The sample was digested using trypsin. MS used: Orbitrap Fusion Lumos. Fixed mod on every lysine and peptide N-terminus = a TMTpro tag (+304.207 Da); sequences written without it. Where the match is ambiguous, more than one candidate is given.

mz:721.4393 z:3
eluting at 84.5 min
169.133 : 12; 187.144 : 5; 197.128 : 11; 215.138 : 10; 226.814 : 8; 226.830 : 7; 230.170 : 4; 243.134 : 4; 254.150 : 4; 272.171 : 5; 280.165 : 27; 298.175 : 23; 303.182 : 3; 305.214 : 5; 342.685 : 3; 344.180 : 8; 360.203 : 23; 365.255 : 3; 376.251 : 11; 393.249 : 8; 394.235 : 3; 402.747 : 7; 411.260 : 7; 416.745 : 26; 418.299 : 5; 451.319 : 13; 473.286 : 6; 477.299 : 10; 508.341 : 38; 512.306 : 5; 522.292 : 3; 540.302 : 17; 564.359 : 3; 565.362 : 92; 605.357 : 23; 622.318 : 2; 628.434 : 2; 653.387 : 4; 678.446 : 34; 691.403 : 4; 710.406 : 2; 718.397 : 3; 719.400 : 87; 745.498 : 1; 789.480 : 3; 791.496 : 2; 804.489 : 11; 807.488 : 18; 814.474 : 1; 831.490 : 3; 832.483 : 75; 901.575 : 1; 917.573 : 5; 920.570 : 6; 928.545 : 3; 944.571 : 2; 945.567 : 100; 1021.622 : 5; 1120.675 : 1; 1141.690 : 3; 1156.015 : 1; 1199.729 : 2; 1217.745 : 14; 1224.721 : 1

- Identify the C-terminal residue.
  K (lysine).

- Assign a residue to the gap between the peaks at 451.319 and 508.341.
  A gap of 57.022 fits glycine (G), residue mass 57.021.

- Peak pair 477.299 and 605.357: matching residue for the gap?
  Here the gap is 128.058, a match for glutamine (Q) with its residue mass of 128.059.

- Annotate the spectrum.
  y1 +K: 451.319
y2 +G: 508.341
y3 +G: 565.362
y4 +L: 678.446
y5 +E: 807.488
y6 +L: 920.570
y7 +T: 1021.622
y9 +PV: 1217.745
b1 +A: 376.251
b2 +T: 477.299
b3 +Q: 605.357
b4 +N: 719.400
b5 +I: 832.483
b6 +I: 945.567
b8 +PV: 1141.690
y5-18: 789.480
y9-18: 1199.729
b5-18: 814.474
b6-17: 928.545
b9-18: 1224.721
a4: 691.403
a5: 804.489
a6: 917.573
int. PV-28: 169.133
int. TL-28: 187.144
int. PV: 197.128
int. TL: 215.138
int. LE: 243.134
int. PVT-18: 280.165
int. PVT: 298.175
int. TLE: 344.180
int. IPVT: 411.260
int. PVTLE: 540.302
int. PVTLEL: 653.387
intact tag: 305.214

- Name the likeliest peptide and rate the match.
  ATQNIIPVTLELGGK, very high

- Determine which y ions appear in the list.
  y1, y2, y3, y4, y5, y6, y7 and y9.

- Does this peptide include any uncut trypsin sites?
  No site was missed.